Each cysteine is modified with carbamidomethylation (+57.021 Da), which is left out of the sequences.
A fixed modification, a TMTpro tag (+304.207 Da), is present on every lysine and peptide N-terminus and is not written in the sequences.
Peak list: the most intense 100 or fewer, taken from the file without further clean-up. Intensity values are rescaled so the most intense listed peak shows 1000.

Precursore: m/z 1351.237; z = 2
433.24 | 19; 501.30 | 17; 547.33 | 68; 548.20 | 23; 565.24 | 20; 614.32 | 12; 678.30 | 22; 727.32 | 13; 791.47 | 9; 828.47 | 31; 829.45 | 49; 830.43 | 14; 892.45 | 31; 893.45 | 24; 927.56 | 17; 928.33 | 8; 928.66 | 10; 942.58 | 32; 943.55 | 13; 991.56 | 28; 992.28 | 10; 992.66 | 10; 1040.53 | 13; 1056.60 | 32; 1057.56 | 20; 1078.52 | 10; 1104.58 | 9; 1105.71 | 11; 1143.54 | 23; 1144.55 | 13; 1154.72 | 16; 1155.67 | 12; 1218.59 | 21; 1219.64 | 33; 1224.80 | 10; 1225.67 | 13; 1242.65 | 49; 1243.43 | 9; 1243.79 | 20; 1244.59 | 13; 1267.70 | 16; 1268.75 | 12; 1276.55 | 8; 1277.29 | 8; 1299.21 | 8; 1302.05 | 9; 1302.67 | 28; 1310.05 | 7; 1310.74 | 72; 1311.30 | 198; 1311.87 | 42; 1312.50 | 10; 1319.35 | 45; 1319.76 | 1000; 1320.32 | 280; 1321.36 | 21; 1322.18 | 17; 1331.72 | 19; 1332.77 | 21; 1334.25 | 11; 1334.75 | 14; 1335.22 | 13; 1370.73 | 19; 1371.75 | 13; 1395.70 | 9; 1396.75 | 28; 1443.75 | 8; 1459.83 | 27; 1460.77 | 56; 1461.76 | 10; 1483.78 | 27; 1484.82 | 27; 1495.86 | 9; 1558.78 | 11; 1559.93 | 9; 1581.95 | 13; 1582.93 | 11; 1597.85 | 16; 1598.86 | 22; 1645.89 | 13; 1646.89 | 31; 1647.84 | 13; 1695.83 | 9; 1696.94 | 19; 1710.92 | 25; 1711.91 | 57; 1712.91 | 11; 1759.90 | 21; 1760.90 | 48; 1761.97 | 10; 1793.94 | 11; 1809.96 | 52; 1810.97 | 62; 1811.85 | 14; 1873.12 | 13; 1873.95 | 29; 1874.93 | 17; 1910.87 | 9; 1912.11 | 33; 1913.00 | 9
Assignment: QNPGQLNSVQLNIVTLINM[+15.9949]ER
P(correct): 0.99
Calculated mass: 2700.4553 Da | Explained intensity: 19% | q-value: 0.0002 | Organism: Streptomyces formicae
Ions assigned: y5+ 678.30, y7+ 892.45, y8+ 991.56, y10+ 1218.59, y12+ 1459.83, y15+ 1759.90, b2+ 547.33, b5+ 829.45, b6+ 942.58, b7+ 1056.60, b8+ 1143.54, b9+ 1242.65, b11+ 1483.78, b13+ 1710.92, b14+ 1809.96, b5+ 13C 830.43, b6+ 13C 943.55, b7+ 13C 1057.56, b8+ 13C 1144.55, b11+ 13C 1484.82, b14+ 13C 1810.97

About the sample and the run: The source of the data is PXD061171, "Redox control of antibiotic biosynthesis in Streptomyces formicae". The sample analysed here came from Streptomyces formicae. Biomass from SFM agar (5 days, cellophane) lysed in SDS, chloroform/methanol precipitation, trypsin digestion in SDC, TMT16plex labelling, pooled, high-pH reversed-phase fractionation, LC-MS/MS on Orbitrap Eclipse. The sample: material: whole-cell biomass; medium: SFM agar; time: 5 days growth. Cleaved with trypsin. The instrument was Orbitrap Eclipse, and the fragmentation method was CID. Expect fragment mass errors of up to 0.5 m/z.